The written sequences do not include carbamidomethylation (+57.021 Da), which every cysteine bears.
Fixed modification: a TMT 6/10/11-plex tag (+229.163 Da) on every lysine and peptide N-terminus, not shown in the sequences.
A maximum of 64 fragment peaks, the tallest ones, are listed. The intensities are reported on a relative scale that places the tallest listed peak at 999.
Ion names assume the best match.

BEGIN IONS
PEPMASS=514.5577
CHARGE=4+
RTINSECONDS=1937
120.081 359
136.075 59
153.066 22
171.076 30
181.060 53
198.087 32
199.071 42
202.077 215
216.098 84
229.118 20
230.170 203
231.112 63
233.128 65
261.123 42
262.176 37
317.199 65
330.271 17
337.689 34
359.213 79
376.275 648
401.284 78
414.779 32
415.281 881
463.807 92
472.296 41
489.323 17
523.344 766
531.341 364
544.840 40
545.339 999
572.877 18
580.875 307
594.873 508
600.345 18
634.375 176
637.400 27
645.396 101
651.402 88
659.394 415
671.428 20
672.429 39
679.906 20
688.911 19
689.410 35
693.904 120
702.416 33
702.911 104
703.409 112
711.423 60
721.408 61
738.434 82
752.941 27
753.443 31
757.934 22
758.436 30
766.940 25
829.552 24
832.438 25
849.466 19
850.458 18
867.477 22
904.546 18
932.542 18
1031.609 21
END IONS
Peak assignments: 376.28 is y1, 523.34 is y2, 262.18 is y2++, 651.40 is y3, 738.43 is y4, 867.48 is y5, 359.21 is b1, 472.30 is b2, 829.55 is b3, 415.28 is b3++, 463.81 is b4++, 545.34 is b5++, 594.87 is b6++, 659.39 is b7++, 702.91 is b8++, 766.94 is b9++, 634.38 is y3-NH3, 721.41 is y4-NH3, 849.47 is y5-H2O, 850.46 is y5-NH3, 693.90 is b8-H2O++, 757.93 is b9-H2O++, 198.09 is int. SQ-H2O, 216.10 is int. SQ, 229.12 is int. VE, 233.13 is int. PY-CO, 261.12 is int. PY, 120.08 is F immonium, 136.08 is Y immonium, 230.17 is intact tag, 703.41 is b8++ M+1, 758.44 is b9-H2O++ M+1
Candidates, best first:
1) ELKPYVESQFK - firm, 99%
Modifications: only the fixed ones
Theoretical neutral mass: 2054.2021 Da
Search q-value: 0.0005
Neutral mass: 2054.202 Da
Order taken from the database: none

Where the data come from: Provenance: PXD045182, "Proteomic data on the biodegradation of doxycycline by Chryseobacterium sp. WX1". Species: Chryseobacterium sp. P567. Cleaved with trypsin. Measured on Orbitrap Exploris 480 (HCD).